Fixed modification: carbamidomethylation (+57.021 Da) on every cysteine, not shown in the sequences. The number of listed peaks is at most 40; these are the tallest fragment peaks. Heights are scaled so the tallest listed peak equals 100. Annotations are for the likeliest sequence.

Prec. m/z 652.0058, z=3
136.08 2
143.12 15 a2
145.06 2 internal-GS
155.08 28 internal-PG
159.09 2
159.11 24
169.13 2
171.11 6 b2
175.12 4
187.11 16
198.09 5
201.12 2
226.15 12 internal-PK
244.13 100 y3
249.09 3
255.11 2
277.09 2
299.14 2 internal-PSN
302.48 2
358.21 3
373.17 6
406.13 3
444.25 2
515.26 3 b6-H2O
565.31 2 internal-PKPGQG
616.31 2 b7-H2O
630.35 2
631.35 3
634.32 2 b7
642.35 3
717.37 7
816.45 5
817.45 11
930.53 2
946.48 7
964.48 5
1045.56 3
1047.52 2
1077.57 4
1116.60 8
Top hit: GIGSAFTPKPGQGPSNTLPGA
Reliability: weak
Neutral mass: 1952.996 Da
Another precursor seems to contribute: SVADIVSPDSLAK (2+, m/z 651.35): b2 187.11 | b4 373.17 | y6 630.35 | y7 717.37 | y8 816.45

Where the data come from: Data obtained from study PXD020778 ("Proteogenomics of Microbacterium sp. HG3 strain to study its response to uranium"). Biological source: Microbacterium sp. The sample: strain: HG3. The digesting enzyme was trypsin. For these measurements the instrument was Q Exactive HF.